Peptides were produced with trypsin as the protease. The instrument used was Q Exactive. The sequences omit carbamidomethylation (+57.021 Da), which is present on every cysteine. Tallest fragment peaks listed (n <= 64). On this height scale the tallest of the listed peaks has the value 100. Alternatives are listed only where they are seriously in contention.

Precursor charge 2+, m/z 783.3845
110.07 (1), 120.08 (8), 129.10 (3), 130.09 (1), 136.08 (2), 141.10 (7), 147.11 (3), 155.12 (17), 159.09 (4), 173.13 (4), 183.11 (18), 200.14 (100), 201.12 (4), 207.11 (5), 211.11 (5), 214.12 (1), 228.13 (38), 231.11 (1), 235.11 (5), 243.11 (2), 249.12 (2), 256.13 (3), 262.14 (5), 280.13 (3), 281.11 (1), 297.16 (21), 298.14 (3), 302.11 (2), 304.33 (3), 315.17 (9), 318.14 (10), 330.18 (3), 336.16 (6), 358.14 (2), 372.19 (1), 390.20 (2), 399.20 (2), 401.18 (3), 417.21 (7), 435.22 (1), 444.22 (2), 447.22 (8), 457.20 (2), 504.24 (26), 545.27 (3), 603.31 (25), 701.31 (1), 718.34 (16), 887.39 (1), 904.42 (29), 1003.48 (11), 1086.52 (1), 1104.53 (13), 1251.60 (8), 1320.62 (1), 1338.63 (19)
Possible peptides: {"NISFTVWDVGGQDK": "85%", "NLSFTVWDVGGQDK": "10%"}
I/L variants: identical fragment masses.
Mods: none | Chemical formula: C70H104N18O23 | Error: +1.5 ppm | Intensity explained: 89% | Backbone bonds with an ion: 12 of 13 | Precursor neutral mass: 1564.754 Da | Order not fixed by the main ion series: N1-I2
What each peak is for the leading candidate:
120.08	imm F
129.10	y1-H2O
130.09	y1-NH3
147.11	y1
159.09	imm W
173.13	int(IS-CO)
183.11	int(IS-H2O)
200.14	a2
201.12	int(IS)
207.11	int(SF-CO)
211.11	b2-NH3
214.12	int(VGG)
228.13	b2
231.11	int(FT-H2O)
235.11	int(SF)
243.11	int(GGQ)
249.12	int(FT)
262.14	y2
297.16	b3-H2O
298.14	b3-NH3
302.11	int(WD)
315.17	b3
318.14	int(SFT-H2O)
336.16	int(SFT)
358.14	int(GGQD)
372.19	y3-H2O
390.20	y3
401.18	int(VWD)
435.22	int(SFTV)
444.22	b4-H2O
447.22	y4
504.24	y5
545.27	b5-H2O
603.31	y6
701.31	y7-NH3
718.34	y7
887.39	y8-NH3
904.42	y8
1003.48	y9
1086.52	y10-H2O
1104.53	y10
1251.60	y11
1320.62	y12-H2O
1338.63	y12